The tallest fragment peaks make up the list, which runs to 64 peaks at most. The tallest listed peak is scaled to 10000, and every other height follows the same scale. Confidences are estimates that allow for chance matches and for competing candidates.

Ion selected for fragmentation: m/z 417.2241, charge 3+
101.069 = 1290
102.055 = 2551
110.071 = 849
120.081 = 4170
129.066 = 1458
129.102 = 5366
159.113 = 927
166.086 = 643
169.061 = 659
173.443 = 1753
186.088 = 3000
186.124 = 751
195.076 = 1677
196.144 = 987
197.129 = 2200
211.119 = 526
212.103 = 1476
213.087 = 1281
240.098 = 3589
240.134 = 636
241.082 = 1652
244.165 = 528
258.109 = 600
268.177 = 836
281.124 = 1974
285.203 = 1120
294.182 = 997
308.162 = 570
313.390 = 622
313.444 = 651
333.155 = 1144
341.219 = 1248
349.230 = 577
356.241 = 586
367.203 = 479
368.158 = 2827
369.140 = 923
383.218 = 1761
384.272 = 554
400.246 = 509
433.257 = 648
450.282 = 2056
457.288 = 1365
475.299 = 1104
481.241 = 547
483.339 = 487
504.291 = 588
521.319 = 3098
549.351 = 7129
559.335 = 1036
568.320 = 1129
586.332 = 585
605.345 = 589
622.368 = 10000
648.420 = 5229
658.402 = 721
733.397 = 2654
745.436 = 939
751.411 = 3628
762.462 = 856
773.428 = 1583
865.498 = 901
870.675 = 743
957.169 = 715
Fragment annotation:
- 166.086: y1
- 294.182: y2
- 450.282: y3
- 521.319: y4
- 622.368: y5
- 751.411: y6
- 258.109: b2
- 433.257: y3-NH3
- 504.291: y4-NH3
- 605.345: y5-NH3
- 733.397: y6-H2O
- 367.203: y6-H2O^2
- 240.098: b2-H2O
- 241.082: b2-NH3
- 368.158: b3-H2O
- 369.140: b3-NH3
- 481.241: b4-H2O
- 101.069: a1
- 356.241: internal ARK
- 457.288: internal TARK
- 102.055: immonium E
- 120.081: immonium F
Potential peptides:
1. QEQLETARKF (confidence 99%)
Modified residues: none; Calculated monoisotopic mass: 1248.6463 Da; Precursor mass error: +3.4 ppm; Share of listed intensity explained: 44%; Bonds covered: 7 of 9; Taxon: Homo sapiens; Observed mass: 1248.650 Da; Stretches of unproven order: Q1-E2, Q3-L4

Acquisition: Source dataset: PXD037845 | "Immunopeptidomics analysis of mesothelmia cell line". This one is from Homo sapiens. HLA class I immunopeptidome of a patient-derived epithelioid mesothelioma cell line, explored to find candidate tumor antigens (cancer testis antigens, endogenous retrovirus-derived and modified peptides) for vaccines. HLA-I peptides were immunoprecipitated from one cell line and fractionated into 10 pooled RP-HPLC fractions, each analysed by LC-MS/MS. Proteolytic digestion was not part of the sample preparation. The mass spectrometer used for acquisition was Orbitrap Fusion.